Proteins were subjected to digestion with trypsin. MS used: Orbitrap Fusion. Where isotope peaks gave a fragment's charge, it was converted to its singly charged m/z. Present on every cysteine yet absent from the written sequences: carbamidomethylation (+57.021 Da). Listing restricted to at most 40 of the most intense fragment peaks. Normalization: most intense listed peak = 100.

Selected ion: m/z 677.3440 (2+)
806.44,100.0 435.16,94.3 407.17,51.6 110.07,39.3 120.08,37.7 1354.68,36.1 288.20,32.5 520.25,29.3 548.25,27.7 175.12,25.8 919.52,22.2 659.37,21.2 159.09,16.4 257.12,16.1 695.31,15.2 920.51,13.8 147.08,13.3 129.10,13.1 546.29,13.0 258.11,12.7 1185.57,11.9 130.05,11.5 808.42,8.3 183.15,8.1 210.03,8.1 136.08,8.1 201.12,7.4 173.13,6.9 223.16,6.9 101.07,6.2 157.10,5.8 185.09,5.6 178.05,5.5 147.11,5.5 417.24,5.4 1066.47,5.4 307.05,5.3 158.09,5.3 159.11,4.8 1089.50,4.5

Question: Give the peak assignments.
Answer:
- y1, 175.12
- y2, 288.20
- y3, 417.24
- y4, 546.29
- y5, 659.37
- y6, 806.44
- y7, 919.52
- b4, 435.16
- b5, 548.25
- b6, 695.31
- b9, 1066.47
- y1-NH3, 158.09
- a4, 407.17
- a5, 520.25
- imm(Q), 101.07
- imm(H), 110.07
- imm(F), 120.08

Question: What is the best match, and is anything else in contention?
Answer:
* (-17.03)-QADHIFIEELR (0.99)

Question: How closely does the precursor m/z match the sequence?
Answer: Against the calculated m/z of 677.3435, the error is +0.7 ppm.